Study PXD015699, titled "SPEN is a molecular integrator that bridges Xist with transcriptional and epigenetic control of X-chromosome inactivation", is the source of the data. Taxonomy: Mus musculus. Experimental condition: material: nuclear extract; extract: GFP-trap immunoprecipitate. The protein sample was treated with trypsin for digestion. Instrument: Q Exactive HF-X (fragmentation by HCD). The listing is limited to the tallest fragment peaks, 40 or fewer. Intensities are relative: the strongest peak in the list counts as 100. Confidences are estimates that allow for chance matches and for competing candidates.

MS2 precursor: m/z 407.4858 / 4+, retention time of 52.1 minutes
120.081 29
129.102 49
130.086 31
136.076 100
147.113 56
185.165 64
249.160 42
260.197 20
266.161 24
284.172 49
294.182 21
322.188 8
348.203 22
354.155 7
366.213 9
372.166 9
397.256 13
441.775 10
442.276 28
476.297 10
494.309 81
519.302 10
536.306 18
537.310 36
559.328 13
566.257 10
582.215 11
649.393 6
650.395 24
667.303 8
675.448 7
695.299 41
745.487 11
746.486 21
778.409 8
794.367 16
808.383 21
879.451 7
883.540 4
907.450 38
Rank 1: LVIAHEDELIPLHK (0.99)
Mods: none | Elemental formula: C75H123N19O21 | Monoisotopic mass: 1625.9141 Da | Precursor error: +0.0 ppm | Explained intensity: 46% | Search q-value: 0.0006 | Source protein: Chromodomain-helicase-DNA-binding protein 1 (Chd1, P40201) | Residues: 1211-1224 | Organism: Mus musculus | Neutral mass: 1625.914 Da | Order not shown by the fragments: L1-E6
Assignments:
* 494.309 = y4
* 185.165 = a2
* 147.113 = y1
* 129.102 = y1-H2O
* 284.172 = y2
* 907.450 = b8
* 130.086 = y1-NH3
* 266.161 = y2-H2O
* 348.203 = int(PLH)
* 397.256 = y3
* 476.297 = y4-H2O
* 322.188 = y8+++
* 778.409 = b7
* 879.451 = a8